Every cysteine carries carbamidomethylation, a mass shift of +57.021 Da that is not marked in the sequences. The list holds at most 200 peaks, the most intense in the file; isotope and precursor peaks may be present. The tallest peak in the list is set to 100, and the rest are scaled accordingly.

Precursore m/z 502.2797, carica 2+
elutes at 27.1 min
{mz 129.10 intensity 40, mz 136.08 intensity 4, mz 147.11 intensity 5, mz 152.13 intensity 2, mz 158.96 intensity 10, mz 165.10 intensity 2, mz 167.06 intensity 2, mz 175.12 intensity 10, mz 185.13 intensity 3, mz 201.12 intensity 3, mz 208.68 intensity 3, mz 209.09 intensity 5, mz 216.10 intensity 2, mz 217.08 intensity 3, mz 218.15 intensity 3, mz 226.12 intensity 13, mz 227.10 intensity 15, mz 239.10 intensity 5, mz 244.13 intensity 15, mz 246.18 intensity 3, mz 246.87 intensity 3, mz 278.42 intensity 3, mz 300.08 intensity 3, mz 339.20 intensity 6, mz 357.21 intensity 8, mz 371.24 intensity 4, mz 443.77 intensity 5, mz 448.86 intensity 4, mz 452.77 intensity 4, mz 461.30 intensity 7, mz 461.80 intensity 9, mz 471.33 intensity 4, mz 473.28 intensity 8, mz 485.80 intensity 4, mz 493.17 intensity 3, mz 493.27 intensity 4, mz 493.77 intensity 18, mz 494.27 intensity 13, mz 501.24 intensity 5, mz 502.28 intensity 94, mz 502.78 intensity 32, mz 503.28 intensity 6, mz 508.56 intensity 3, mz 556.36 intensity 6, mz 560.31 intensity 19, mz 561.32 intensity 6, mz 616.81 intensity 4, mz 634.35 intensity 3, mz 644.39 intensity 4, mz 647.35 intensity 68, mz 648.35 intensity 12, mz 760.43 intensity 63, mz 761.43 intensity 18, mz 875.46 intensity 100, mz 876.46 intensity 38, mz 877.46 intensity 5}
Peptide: KDISSANLR - near certain
PTMs: none
Elemental formula: C41H74N14O15
Monoisotopic mass: 1002.5458 Da
Mass error: -1.0 ppm
Bonds covered: 6 of 8
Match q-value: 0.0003
Measured neutral mass: 1002.545 Da
Residues the ladder does not order: A6-L8
Assignments:
| m/z | ion |
|---|---|
| 175.12 | y_1 |
| 201.12 | IS internal |
| 226.12 | b_2-H2O |
| 227.10 | b_2-NH3 |
| 244.13 | b_2 |
| 339.20 | b_3-H2O |
| 357.21 | b_3 |
| 473.28 | y_4 |
| 493.27 | precursor-H2O^2 |
| 493.77 | precursor-NH3^2 |
| 494.27 | precursor-NH3^2 isotope |
| 502.28 | precursor^2 |
| 502.78 | precursor^2 isotope |
| 503.28 | precursor^2 2nd isotope |
| 560.31 | y_5 |
| 561.32 | y_5 isotope |
| 647.35 | y_6 |
| 648.35 | y_6 isotope |
| 760.43 | y_7 |
| 761.43 | y_7 isotope |
| 875.46 | y_8 |
| 876.46 | y_8 isotope |
| 877.46 | y_8 2nd isotope |

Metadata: Proteolysis was carried out with trypsin. Spectrometer: Q Exactive HF.